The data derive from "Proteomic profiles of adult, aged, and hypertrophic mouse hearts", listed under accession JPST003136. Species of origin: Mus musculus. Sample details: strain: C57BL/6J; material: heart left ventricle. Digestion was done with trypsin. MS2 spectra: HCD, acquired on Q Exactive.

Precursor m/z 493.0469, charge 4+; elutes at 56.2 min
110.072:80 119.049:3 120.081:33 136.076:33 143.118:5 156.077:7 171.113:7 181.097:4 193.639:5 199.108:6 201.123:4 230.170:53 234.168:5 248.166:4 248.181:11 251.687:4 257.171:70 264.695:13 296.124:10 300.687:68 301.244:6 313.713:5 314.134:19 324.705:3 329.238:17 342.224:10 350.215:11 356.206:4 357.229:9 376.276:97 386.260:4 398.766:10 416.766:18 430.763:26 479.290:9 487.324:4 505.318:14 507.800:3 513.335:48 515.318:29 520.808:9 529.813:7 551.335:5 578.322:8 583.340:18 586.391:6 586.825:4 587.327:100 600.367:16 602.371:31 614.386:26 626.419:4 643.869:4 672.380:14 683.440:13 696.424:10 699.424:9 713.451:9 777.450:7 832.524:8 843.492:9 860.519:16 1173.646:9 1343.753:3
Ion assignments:
376.276,y1 +K(tmt)
513.335,y2 +H
257.171,y2++
626.419,y3 +L
313.713,y3++
683.440,y4 +G
342.224,y4++
398.766,y5++ +I
193.639,b1++ +(tmt)-R
600.367,b3 +VD
300.687,b3++
713.451,b4 +L
357.229,b4++
860.519,b5 +F
430.763,b5++
479.290,b6++ +P
529.813,b7++ +T
1173.646,b8 +D
587.327,b8++
643.869,b9++ +I
1343.753,b10 +G
672.380,b10++
234.168,b2-H2O++
583.340,b3-NH3
696.424,b4-NH3
843.492,b5-NH3
520.808,b7-H2O++
578.322,b8-H2O++
832.524,a5
143.118,int IG-CO
171.113,int IG
181.097,int PT-H2O
199.108,int PT
296.124,int PTD-H2O
314.134,int PTD
110.072,imm(H)
120.081,imm(F)
230.170,whole tag
Proposed sequence: (tmt)-RVDLFPTDIGLHK(tmt)
Estimated confidence: 0.99
Chemical formula: C85[13C]8H151N21[15N]2O23 | Precursor mass error: +1.1 ppm | Share of listed intensity explained: 75% | Cleavages seen: 11 of 12 | Protein: Protein-glutamine gamma-glutamyltransferase 2 (Tgm2, P21981) | Specificity: one end was not made by the enzyme | Residues whose order the peaks leave open: V2-D3